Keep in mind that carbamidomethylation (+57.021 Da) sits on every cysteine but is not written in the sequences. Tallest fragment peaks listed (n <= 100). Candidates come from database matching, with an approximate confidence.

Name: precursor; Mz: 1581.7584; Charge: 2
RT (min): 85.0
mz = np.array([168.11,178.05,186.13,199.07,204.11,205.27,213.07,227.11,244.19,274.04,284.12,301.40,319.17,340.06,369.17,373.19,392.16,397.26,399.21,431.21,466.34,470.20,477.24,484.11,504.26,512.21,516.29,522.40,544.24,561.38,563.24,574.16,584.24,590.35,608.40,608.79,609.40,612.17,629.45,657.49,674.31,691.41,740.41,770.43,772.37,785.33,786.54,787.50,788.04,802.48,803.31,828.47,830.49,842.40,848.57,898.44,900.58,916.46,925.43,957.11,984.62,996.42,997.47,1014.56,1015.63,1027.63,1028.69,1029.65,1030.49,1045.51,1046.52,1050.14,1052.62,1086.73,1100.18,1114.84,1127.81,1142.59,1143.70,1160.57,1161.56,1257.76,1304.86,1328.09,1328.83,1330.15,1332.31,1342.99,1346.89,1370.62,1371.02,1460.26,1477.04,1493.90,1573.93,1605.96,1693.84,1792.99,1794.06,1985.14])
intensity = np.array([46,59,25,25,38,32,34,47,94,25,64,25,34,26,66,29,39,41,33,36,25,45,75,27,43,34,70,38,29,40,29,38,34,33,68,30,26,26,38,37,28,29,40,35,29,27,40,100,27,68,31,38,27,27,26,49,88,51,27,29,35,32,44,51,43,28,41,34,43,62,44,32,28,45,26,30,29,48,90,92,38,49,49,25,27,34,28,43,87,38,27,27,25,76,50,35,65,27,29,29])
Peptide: KDPEGLFLQDNIVAEFSVDENGHMSATAK
Match probability: 0.98
Modified residues: none; Molecular formula: C137H212N36O48S; Precursor error: +1.5 ppm; Matched intensity: 35%; Bonds covered: 17 of 28; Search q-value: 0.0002; Neutral mass: 3161.502 Da; Residues the ladder does not order: K1-D2, P3-E4, G5-F7, A14-E15, F16-V18, G22-H23, S25-A26, T27-K29
Fragment assignments: b2 244.19, y3 319.17, y4-NH3 373.19, b4 470.20, y5 477.24, y6 608.40, b7-NH3 770.43, b7 787.50, y8 802.48, y8 isotope 803.31, b8 900.58, y9 916.46, y10-H2O 1027.63, b9 1028.69, b9 isotope 1029.65, y10 1045.51, y10 isotope 1046.52, b10 1143.70, y11 1160.57, y11 isotope 1161.56, b11 1257.76, y27++ 1460.26, y14 1493.90, y16 1693.84, y17 1792.99, y17 isotope 1794.06, b18-H2O 1985.14

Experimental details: Proteins were digested with trypsin. The peptide ions were fragmented by HCD. Expect fragment mass errors of up to 0.5 m/z.